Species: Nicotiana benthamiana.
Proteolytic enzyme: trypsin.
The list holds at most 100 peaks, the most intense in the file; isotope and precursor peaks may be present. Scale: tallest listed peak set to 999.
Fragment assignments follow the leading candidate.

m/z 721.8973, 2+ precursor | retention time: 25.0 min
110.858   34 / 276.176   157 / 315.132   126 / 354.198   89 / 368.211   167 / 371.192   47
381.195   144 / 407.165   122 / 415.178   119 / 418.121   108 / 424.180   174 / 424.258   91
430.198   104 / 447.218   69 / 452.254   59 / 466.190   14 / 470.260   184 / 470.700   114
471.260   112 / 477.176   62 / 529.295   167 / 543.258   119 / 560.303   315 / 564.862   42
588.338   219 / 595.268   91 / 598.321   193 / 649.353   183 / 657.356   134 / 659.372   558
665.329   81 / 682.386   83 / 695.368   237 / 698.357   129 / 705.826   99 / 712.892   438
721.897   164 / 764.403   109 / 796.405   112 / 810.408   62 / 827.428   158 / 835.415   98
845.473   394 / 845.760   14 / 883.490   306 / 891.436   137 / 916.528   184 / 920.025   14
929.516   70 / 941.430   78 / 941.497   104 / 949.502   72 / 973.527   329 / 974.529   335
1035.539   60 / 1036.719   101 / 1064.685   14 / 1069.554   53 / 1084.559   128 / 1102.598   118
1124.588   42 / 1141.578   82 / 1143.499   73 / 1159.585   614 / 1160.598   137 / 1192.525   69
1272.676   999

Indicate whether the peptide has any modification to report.
No, nothing to report.

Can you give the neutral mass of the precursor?
Applying (m/z − 1.00728) × 2 yields 1441.780 Da.

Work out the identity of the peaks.
315.13: internal GEGA
430.20: y4-NH3
447.22: y4
452.25: b5-H2O
470.26: b5
471.26: b5 13C
560.30: y5
598.32: b7
659.37: y6
712.89: precursor-H2O 2+
721.90: precursor 2+
845.47: y8
883.49: b10
973.53: y10
974.53: y10 13C
1084.56: y11-H2O
1141.58: y12-H2O
1159.59: y12
1160.60: y12 13C
1272.68: y13

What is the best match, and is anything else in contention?
AVLGEGASVVLDGQK
Probability: 0.99

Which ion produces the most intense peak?
The peak at m/z 1272.676 is y13: the last 13 residues (LGEGASVVLDGQK), charge 1+.

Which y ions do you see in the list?
y4, y5, y6, y8, y10, y12 and y13.

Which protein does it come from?
Epimerase family protein SDR39U1 isoform X1 (LOC104226715, A0A1U7WEH5, Nicotiana sylvestris), residues 315 to 329 (not unique: other genes encoding it, 2).

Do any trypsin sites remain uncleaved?
Missed cleavages: none.